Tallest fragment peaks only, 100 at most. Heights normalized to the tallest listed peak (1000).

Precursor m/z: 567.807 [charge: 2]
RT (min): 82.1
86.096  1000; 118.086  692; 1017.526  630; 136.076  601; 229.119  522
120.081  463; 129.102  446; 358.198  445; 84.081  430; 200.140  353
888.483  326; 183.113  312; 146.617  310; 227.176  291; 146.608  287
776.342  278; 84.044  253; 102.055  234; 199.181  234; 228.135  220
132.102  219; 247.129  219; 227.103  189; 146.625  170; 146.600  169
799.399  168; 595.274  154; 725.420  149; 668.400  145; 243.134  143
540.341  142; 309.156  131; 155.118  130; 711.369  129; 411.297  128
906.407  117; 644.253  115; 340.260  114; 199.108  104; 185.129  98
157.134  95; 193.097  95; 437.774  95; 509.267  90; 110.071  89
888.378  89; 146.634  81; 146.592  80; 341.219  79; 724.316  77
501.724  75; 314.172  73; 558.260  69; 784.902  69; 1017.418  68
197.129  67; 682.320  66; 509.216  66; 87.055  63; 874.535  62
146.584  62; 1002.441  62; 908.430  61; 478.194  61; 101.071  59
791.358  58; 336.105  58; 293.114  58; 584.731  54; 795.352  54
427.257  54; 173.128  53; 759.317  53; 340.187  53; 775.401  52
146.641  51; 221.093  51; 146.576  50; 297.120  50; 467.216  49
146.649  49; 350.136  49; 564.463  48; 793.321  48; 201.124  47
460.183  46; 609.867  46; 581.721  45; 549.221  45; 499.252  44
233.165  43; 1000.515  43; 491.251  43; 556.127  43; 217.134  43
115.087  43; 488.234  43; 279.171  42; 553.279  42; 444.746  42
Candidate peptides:
  LLLAEQGYEV (very strong, 99%)
Modifications: none; Formula: C52H83N11O17; Calculated mass: 1133.5968 Da; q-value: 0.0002; Organism: Homo sapiens; Precursor neutral mass: 1133.599 Da; Order not shown by the fragments: none
Fragment assignments:
ion	m/z
immonium L/I	86.096
y_1	118.086
b_9	1017.526
immonium Y	136.076
y_2-H2O	229.119
b_8	888.483
b_2	227.176
immonium E-H2O	84.044
immonium E	102.055
a_2	199.181
y_2	247.129
y_5	595.274
b_7	725.420
b_6	668.400
b_5	540.341
b_4	411.297
b_3	340.260
y_6	724.316
internal LAE	314.172
y_8	908.430
internal EQGY	478.194
immonium Q	101.071
y_7	795.352
internal LLAE	427.257
y_4	467.216
internal GYE	350.136

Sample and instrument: organism=Homo sapiens. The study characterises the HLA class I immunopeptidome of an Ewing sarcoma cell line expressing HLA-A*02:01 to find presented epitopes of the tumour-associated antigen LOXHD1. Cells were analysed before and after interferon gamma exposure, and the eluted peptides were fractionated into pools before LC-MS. Conditions of this sample: run type: fraction series; strain: SK-N-MC expressing HLA-A*02:01; material: cells; health: Ewing sarcoma; treatment: interferon gamma; dose: 100 IU/mL; time: 24 h; extract: HLA class I peptides (bb7.2 immunoprecipitation); fraction: 3. Enzyme field: none; sample not digested. Instrument: Orbitrap Fusion; fragmentation: HCD.